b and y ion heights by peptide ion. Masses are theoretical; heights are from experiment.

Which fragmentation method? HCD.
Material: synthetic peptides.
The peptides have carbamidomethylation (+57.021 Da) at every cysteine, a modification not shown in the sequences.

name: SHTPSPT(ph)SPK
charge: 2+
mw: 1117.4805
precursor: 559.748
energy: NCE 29
mz: [147.1128, 225.0982, 244.1656, 326.1459, 331.1976, 510.2307, 793.3492, 894.3969]
int: [4, 100, 11, 62, 4, 2, 20, 12]
ann: ["y1", "b2", "y2", "b3", "y3", "b5", "y7", "y8"]

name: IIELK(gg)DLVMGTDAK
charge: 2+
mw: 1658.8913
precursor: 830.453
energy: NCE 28
mz: [147.1128, 218.1499, 227.1754, 333.1768, 356.2180, 434.2245, 469.3021, 491.2460, 596.3055, 622.2865, 652.8476, 711.4399, 717.3689, 721.3549, 773.9109, 826.4669, 834.4390, 939.5510, 949.4659, 1038.6194, 1169.6599, 1191.6038, 1304.6879, 1327.7290, 1433.7305, 1442.7560]
int: [6, 21, 45, 11, 53, 7, 14, 46, 21, 71, 52, 23, 61, 39, 45, 12, 29, 11, 100, 23, 11, 64, 37, 3, 51, 5]
ann: ["y1", "y2", "b2", "y3", "b3", "y4", "b4", "y5", "y10^2+", "y6", "y11^2+", "b5", "y12^2+", "y7", "y13^2+", "b6", "y8", "b7", "y9", "b8", "b9", "y10", "y11", "b11", "y12", "b12"]

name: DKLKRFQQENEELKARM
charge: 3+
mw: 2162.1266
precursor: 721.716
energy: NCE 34
mz: [150.0583, 244.1292, 306.1594, 309.6914, 357.2133, 377.1966, 394.7425, 458.7718, 485.3082, 495.7555, 505.2915, 522.8011, 560.2768, 587.3224, 618.3755, 641.4093, 644.3439, 708.8651, 747.4182, 773.3864, 829.9285, 839.9201, 876.4608, 903.9676, 916.5363, 960.5096, 990.5037, 1044.5948, 1119.5463]
int: [3, 36, 12, 7, 25, 32, 3, 11, 4, 11, 40, 17, 4, 20, 51, 6, 26, 22, 50, 24, 11, 30, 29, 77, 10, 100, 34, 6, 18]
ann: ["y1", "b2", "y2", "y5^2+", "b3", "y3", "b6^2+", "b7^2+", "b4", "y8^2+", "y4", "b8^2+", "y9^2+", "b9^2+", "y5", "b5", "b10^2+", "b11^2+", "y6", "b12^2+", "b13^2+", "y13^2+", "y7", "y14^2+", "b7", "y15^2+", "y8", "b8", "y9"]

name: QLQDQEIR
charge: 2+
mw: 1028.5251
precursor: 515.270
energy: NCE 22
mz: [175.1190, 242.1499, 288.2030, 370.2085, 394.6985, 417.2456, 451.2405, 485.2354, 545.3042, 660.3311, 742.3366, 788.3897, 855.4207, 901.4738]
int: [69, 49, 65, 10, 65, 59, 11, 12, 48, 100, 3, 72, 2, 6]
ann: ["y1", "b2", "y2", "b3", "y6^2+", "y3", "y7^2+", "b4", "y4", "y5", "b6", "y6", "b7", "y7"]

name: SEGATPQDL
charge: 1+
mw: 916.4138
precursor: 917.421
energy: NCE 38
mz: [132.1019, 217.0819, 247.1288, 274.1034, 345.1405, 375.1874, 472.2402, 543.2409, 671.2995]
int: [22, 32, 9, 62, 9, 30, 100, 7, 5]
ann: ["y1", "b2", "y2", "b3", "b4", "y3", "y4", "b6", "b7"]

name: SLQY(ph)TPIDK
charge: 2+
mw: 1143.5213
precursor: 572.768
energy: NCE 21
mz: [147.1128, 201.1234, 262.1397, 329.1819, 472.2766, 472.7099, 529.2519, 572.2116, 673.2593, 816.3539, 883.3961, 944.4125, 998.4230]
int: [2, 29, 6, 9, 10, 100, 10, 8, 3, 37, 3, 48, 1]
ann: ["y1", "b2", "y2", "b3", "y4", "y7^2+", "y8^2+", "b4", "b5", "y6", "b7", "y7", "b8"]

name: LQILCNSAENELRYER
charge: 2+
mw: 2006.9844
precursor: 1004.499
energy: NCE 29
mz: [175.1190, 242.1499, 355.2340, 467.2249, 468.3181, 633.8073, 690.8287, 736.4100, 770.8441, 827.3861, 883.9282, 947.9575, 979.4955, 1029.5034, 1179.5753, 1266.6073, 1272.5889, 1540.6809, 1541.7740, 1833.8800]
int: [67, 100, 59, 25, 15, 11, 13, 37, 14, 23, 42, 14, 38, 8, 9, 10, 15, 10, 15, 60]
ann: ["y1", "b2", "b3", "y3", "b4", "y10^2+", "y11^2+", "y5", "y12^2+", "y13^2+", "y14^2+", "y15^2+", "y7", "b9", "y9", "y10", "b11", "y12", "b13", "b15"]

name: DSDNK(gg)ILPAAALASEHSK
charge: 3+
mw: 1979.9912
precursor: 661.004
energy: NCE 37
mz: [147.1128, 203.0663, 234.1448, 371.2037, 386.2034, 432.1361, 499.2511, 500.2463, 534.7697, 541.2855, 570.2882, 587.2784, 658.3155, 674.2740, 771.3995, 787.3581, 842.4366, 900.4421, 913.4738, 984.5109, 1068.5320, 1081.5636, 1139.5691, 1194.6477, 1210.6062]
int: [9, 8, 16, 53, 4, 13, 5, 15, 3, 13, 5, 52, 100, 37, 51, 40, 46, 33, 39, 26, 6, 44, 3, 3, 4]
ann: ["y1", "b2", "y2", "y3", "y7^2+", "b4", "b8^2+", "y4", "b9^2+", "y11^2+", "b10^2+", "y5", "y6", "b5", "y7", "b6", "y8", "b7", "y9", "y10", "b9", "y11", "b10", "y12", "b11"]

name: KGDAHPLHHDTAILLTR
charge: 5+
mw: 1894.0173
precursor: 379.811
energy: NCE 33
mz: [175.1190, 186.1237, 195.1290, 251.6710, 255.1270, 276.1666, 286.1523, 301.1506, 331.8386, 370.1809, 372.1878, 389.2507, 403.8635, 427.5425, 428.7249, 497.2543, 502.3347, 509.2467, 520.2984, 554.7678, 605.2916, 606.2994, 640.8102, 697.3522, 719.3835, 856.4424]
int: [63, 2, 4, 2, 4, 79, 3, 9, 2, 17, 5, 100, 20, 5, 4, 7, 21, 23, 2, 14, 9, 3, 19, 2, 3, 6]
ann: ["y1", "b2", "y3^2+", "y4^2+", "b5^2+", "y2", "b8^3+", "b3", "b9^3+", "b10^3+", "b4", "y3", "b11^3+", "b12^3+", "b8^2+", "b9^2+", "y4", "b5", "y9^2+", "b10^2+", "b11^2+", "b6", "b12^2+", "b13^2+", "b7", "b8"]

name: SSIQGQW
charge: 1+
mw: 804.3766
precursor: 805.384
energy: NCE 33
mz: [175.0713, 205.0972, 288.1554, 333.1557, 390.1772, 416.2140, 473.2354, 518.2358, 601.2940, 631.3198]
int: [43, 100, 87, 77, 27, 90, 57, 40, 17, 20]
ann: ["b2", "y1", "b3", "y2", "y3", "b4", "b5", "y4", "b6", "y5"]